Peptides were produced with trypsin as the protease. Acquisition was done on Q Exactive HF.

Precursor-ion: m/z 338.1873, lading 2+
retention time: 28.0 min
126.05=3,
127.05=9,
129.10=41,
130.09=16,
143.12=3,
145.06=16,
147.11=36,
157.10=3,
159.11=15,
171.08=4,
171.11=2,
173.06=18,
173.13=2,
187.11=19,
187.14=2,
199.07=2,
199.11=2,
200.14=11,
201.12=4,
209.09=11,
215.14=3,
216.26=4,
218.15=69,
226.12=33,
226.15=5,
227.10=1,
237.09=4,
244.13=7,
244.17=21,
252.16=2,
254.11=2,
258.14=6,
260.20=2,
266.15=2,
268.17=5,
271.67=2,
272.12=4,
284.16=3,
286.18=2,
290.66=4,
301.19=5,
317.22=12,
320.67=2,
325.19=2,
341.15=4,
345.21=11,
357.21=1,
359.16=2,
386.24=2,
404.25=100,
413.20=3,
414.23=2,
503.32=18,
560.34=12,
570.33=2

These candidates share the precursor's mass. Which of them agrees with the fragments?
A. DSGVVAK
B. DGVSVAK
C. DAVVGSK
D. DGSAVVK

Answer: B
The counts of b and y ions that match are 5 for A, 10 for B, 2 for C and 5 for D.

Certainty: 0.99
Ion assignments: 147.11 (y(1)+) | 218.15 (y(2)+) | 317.22 (y(3)+) | 404.25 (y(4)+) | 503.32 (y(5)+) | 252.16 (y(5)++) | 560.34 (y(6)+) | 173.06 (b(2)+) | 272.12 (b(3)+) | 359.16 (b(4)+) | 129.10 (y(1)-H2O+) | 130.09 (y(1)-NH3+) | 200.14 (y(2)-H2O+) | 201.12 (y(2)-NH3+) | 386.24 (y(4)-H2O+) | 271.67 (y(6)-H2O++) | 254.11 (b(3)-H2O+) | 341.15 (b(4)-H2O+) | 145.06 (a(2)+) | 244.13 (a(3)+) | 143.12 (internal VA-CO) | 157.10 (internal GV) | 159.11 (internal VS-CO) | 171.11 (internal VA) | 187.11 (internal VS) | 258.14 (internal SVA) | 268.17 (internal VSV-H2O) | 286.18 (internal VSV) | 357.21 (internal VSVA)